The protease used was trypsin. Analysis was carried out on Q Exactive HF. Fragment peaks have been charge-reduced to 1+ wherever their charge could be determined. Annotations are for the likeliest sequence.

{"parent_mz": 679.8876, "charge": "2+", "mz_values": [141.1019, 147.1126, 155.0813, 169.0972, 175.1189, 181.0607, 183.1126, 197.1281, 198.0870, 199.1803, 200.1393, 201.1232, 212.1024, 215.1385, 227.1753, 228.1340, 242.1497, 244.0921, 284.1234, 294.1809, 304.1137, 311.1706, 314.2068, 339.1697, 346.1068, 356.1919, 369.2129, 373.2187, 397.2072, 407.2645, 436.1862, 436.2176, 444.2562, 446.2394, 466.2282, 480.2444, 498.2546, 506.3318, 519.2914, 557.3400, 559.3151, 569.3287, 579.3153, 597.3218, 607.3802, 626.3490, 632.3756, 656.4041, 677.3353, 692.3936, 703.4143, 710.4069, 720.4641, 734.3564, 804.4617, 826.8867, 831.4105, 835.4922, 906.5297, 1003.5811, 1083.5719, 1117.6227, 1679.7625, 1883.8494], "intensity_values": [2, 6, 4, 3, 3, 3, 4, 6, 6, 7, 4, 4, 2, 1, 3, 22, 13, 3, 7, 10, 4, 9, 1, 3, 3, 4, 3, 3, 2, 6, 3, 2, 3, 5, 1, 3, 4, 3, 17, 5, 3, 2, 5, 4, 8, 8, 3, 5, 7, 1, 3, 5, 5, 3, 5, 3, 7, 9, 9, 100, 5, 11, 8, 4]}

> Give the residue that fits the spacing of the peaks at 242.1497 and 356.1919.
The residue mass of asparagine (N) is 114.0429, which matches the gap of 114.0422.

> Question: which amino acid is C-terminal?
Lysine, K.

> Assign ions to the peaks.
PA-28 internal 141.1019
y1 147.1126
PA internal 169.0972
TV-18 internal 183.1126
IT-18 internal 197.1281
LN-28 internal 200.1393
TV internal 201.1232
NP internal 212.1024
IT internal 215.1385
LN internal 228.1340
b3 242.1497
PAD internal 284.1234
y2 294.1809
ITV internal 314.2068
b4-17 339.1697
b4 356.1919
PADI internal 397.2072
y3 407.2645
b5-17 436.2176
PADIT internal 498.2546
y4 506.3318
y10(2+) 559.3151
PADITV internal 597.3218
y5 607.3802
y6 720.4641
y7 835.4922
y8 906.5297
y9 1003.5811
y10 1117.6227

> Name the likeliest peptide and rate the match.
GALNPADITVLFK (prob. 0.99)

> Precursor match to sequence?
A theoretical m/z of 679.8876 puts the error at +0.1 ppm.

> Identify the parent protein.
Negative elongation factor D (Nelfcd, Q922L6), residues 304 to 316.